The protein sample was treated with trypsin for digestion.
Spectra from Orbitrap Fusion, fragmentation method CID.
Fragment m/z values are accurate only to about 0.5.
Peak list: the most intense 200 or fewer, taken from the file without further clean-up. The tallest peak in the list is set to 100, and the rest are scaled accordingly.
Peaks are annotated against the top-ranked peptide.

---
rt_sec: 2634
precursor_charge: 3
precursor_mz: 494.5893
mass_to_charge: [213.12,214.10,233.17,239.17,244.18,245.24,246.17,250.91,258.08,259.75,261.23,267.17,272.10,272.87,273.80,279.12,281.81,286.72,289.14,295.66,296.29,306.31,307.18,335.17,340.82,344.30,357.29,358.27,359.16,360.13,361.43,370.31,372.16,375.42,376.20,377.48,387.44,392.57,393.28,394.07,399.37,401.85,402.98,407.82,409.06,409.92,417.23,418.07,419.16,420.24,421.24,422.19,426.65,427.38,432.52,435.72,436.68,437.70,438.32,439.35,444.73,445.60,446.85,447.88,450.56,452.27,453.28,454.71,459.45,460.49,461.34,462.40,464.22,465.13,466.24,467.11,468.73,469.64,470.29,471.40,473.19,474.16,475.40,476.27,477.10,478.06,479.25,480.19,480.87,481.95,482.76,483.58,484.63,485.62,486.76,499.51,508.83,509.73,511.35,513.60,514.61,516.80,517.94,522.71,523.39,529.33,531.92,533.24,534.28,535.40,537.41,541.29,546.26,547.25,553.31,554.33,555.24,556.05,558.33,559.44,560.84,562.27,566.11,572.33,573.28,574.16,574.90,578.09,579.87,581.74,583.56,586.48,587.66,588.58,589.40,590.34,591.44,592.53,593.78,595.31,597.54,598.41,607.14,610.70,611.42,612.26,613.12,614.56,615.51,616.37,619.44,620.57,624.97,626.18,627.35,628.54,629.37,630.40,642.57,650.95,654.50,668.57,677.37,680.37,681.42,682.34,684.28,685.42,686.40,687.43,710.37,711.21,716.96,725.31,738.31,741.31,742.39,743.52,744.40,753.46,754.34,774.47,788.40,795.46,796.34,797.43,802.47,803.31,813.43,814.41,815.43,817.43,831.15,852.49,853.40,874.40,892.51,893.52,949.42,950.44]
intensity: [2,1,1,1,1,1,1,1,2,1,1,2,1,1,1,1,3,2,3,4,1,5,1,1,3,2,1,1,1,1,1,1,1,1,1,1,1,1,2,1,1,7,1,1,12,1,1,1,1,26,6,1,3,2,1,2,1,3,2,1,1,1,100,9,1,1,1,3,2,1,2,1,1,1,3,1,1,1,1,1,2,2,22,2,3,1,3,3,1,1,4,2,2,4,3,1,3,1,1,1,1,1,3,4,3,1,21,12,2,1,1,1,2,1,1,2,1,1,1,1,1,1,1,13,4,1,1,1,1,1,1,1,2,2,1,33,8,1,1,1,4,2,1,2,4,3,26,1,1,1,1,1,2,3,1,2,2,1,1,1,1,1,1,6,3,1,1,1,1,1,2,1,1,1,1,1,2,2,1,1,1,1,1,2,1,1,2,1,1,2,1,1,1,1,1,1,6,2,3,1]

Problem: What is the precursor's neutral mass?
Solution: 1480.746 Da [(m/z − 1.00728) × 3].

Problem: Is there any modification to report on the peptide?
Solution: No, none to report.

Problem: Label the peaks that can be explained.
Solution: 289.14 = y2, 401.85 = b7(2+), 420.24 = y3, 421.24 = y3 M+1, 446.85 = y7(2+), 475.40 = b8(2+), 531.92 = b9(2+), 533.24 = y4, 534.28 = y4 M+1, 572.33 = b5-H2O, 573.28 = b5-H2O M+1, 590.34 = b5, 591.44 = b5 M+1, 680.37 = y5, 681.42 = y5 M+1, 795.46 = y6, 796.34 = y6 M+1, 892.51 = y7, 893.52 = y7 M+1, 949.42 = b8, 950.44 = b8 M+1

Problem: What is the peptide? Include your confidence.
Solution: {"THHTLPDFIMNR": 0.99}

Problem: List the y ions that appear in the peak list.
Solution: y2, y3, y4, y5, y6 and y7.

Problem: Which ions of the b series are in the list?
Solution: b5, b7, b8 and b9.